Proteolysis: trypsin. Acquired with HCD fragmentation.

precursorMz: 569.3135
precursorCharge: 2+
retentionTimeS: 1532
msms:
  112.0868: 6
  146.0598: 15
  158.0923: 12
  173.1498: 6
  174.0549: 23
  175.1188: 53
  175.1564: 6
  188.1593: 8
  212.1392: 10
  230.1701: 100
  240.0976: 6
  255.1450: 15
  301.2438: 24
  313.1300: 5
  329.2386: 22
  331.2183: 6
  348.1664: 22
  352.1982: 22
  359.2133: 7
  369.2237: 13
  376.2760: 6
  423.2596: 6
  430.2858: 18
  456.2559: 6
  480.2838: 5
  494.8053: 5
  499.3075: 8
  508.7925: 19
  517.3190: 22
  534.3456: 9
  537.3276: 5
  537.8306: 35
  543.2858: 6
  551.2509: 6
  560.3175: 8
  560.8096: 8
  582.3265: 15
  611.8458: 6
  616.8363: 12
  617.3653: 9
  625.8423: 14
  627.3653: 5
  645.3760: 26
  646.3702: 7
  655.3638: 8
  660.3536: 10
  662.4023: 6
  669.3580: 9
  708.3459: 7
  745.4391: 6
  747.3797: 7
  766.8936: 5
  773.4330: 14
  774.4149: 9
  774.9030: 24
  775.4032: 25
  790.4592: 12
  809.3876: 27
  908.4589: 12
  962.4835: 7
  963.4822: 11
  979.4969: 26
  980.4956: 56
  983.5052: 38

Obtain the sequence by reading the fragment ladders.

At charge 2+, a precursor m/z of 569.3135 gives a neutral mass of 1136.612 Da.

The y series goes from the C-terminus, and its starting value is water plus a proton (19.018):
y1 175.1188: +156.1010 = R
y? 708.3459: +533.2271 = a gap, not read here
y? 809.3876: +101.0417 = T
Delta (MH+ - last y): 328.23 = V with the terminal +229.16

Here is the b series, read from the N-terminus and starting from a proton (1.007):
b1 329.2386: +328.2313 = V with the terminal +229.16
b2 430.2858: +101.0472 = T
b3 517.3190: +87.0332 = S
b4 645.3760: +128.0570 = Q
b5 773.4330: +128.0570 = Q
Subtracting water and the last b ion from MH+: 346.18 = a gap, not read here

The complement of y 175.1188 lies 190.08 from b 773.4330: W(+3.99)

The matched peptide reads [TMT6plex]-VTSQQW[Trp->Kynurenin]R and has a calculated mass of 1136.614 Da.

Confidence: 90%
Fragment matches: 175.1188: y1 +R | 708.3459: y5 | 809.3876: y6 +T | 329.2386: b1 +[TMT6plex]-V | 430.2858: b2 +T | 517.3190: b3 +S | 645.3760: b4 +Q | 773.4330: b5 +Q | 158.0923: y1-17 | 348.1664: y2-17 | 499.3075: b3-18 | 627.3653: b4-18 | 301.2438: a1 | 745.4391: a5 | 112.0868: imm. R-17 | 230.1701: cleaved tag